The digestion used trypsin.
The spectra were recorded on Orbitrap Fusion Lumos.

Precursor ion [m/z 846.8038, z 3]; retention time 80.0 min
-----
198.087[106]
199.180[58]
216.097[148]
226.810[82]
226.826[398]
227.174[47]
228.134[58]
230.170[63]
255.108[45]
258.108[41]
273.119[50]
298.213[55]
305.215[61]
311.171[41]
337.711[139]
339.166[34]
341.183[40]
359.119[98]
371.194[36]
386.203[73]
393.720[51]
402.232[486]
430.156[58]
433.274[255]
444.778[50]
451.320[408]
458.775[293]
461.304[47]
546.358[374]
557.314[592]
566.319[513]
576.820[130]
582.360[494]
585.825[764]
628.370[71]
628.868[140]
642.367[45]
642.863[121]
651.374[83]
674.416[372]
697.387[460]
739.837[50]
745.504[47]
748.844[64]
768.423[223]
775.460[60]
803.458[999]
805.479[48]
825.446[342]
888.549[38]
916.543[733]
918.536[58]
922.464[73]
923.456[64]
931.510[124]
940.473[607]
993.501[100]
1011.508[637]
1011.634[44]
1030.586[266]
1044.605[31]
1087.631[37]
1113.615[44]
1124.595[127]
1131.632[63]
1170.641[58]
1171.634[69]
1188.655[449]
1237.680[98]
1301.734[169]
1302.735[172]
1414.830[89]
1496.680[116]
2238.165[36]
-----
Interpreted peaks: 803.46 b_4, 916.54 b_5, 1011.51 y_7, 940.47 y_6, 582.36 y_2, 697.39 y_3, 1188.66 b_8, 451.32 y_1, 546.36 b_2, 674.42 b_3, 825.45 y_5, 1030.59 b_6, 433.27 b_1, 768.42 y_4, 1302.74 b_9 isotope, 1301.73 b_9, 216.10 internal NT, 1124.60 y_8, 198.09 internal NT-H2O, 993.50 y_7-H2O, 1237.68 y_9, 359.12 internal N(deam)GAD, 1414.83 b_10, 386.20 internal INTG, 922.46 y_6-H2O, 1171.63 b_8-NH3, 1131.63 b_7, 305.22 whole tag, 775.46 a_4, 228.13 internal IN, 1170.64 b_8-H2O, 199.18 internal IL-CO, 298.21 internal LIA, 273.12 internal NTG, 227.17 internal IL, 255.11 internal NTG-H2O, 1113.62 b_7-H2O, 258.11 internal QE, 888.55 a_5, 371.19 internal IQE
Possible identities:
- (tmtpro)-QIQEINTGILIAN(deam)GADMK(tmtpro), 0.99
Molecular formula: C98[13C]14H190N24[15N]4O35S
Monoisotopic mass: 2537.4020 Da
Explained intensity: 64%
Cleavages seen: 17 of 17
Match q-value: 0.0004
Residues whose order the peaks leave open: none